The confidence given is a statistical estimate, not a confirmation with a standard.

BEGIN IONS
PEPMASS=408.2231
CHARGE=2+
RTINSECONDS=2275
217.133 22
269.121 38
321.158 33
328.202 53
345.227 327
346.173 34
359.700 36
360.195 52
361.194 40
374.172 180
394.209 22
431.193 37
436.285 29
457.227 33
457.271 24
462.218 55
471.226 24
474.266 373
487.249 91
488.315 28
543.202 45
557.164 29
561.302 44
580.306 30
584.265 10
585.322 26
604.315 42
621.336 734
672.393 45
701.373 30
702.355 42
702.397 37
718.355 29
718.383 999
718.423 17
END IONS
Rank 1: PPFEIGR
How sure: confident, 98%
Molecular formula: C38H58N10O10
Precursor mass error: -2.6 ppm
Intensity explained: 76%
Backbone bonds with an ion: 4 of 6
Precursor neutral mass: 814.432 Da
Fragment ions: 718.383 y6+, 621.336 y5+, 474.266 y4+, 345.227 y3+, 374.172 PFE internal, 328.202 y3-NH3+, 604.315 y5-NH3+, 359.700 y6++, 701.373 y6-NH3+, 471.226 b4+

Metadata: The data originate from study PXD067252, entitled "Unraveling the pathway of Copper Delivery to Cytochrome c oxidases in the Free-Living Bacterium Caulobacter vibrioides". Sample from Caulobacter vibrioides NA1000. Sample details: strain: NA1000; material: whole cells. Proteins were subjected to digestion with trypsin. Mass spectrometer: timsTOF Pro.